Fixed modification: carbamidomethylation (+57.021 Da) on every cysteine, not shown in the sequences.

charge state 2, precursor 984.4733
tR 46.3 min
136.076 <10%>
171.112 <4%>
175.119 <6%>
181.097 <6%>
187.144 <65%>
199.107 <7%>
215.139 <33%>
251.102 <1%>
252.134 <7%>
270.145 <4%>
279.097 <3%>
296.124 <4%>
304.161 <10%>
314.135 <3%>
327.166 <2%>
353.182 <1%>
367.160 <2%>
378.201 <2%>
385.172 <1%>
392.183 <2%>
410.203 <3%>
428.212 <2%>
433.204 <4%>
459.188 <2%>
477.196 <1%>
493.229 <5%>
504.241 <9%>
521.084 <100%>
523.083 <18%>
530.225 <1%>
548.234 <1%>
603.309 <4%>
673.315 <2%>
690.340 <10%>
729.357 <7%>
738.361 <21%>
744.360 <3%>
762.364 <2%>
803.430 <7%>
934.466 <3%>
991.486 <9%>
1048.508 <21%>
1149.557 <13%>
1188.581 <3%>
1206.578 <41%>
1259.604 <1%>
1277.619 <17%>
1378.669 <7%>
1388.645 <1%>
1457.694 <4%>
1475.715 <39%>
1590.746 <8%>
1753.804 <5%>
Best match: TIYDPTAGTGGMLSVAEER
Estimated probability: 0.99
Other candidates: -
Mods: none; Elemental formula: C83H134N22O31S; Calculated mass: 1966.9306 Da; Explained intensity: 76%; Backbone bonds with an ion: 17 of 18; Protein match: site-specific DNA-methyltransferase (adenine-specific) (CCNA_00656, A0A0H3C6A9); Residues whose order the peaks leave open: T1-I2
Assigned peaks: 136.076 (imm Y), 171.112 (VA internal), 175.119 (y1), 181.097 (PT-H2O internal), 187.144 (a2), 199.107 (PT internal), 215.139 (b2), 251.102 (YD-CO internal), 252.134 (PTA-H2O internal), 270.145 (PTA internal), 279.097 (YD internal), 296.124 (DPT-H2O internal), 304.161 (y2), 314.135 (DPT internal), 327.166 (PTAG internal), 378.201 (b3), 385.172 (DPTA internal), 392.183 (IYD internal), 428.212 (PTAGT internal), 433.204 (y3), 477.196 (YDPT internal), 493.229 (b4), 504.241 (y4), 603.309 (y5), 673.315 (b6-H2O), 690.340 (y6), 729.357 (y15-H2O++), 738.361 (y15++), 744.360 (b7-H2O), 762.364 (b7), 803.430 (y7), 934.466 (y8), 991.486 (y9), 1048.508 (y10), 1149.557 (y11), 1206.578 (y12), 1259.604 (y13-H2O), 1277.619 (y13), 1378.669 (y14), 1457.694 (y15-H2O), 1475.715 (y15), 1590.746 (y16), 1753.804 (y17)

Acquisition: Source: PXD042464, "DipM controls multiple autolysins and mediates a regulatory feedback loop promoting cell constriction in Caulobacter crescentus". The sample was prepared from Caulobacter vibrioides. Conditions of this sample: strain: NA1000 derivative; material: cells; extract: anti-FLAG co-immunoprecipitation after formaldehyde crosslinking. The protease used was trypsin. How were the spectra acquired? On Q Exactive Plus, using HCD.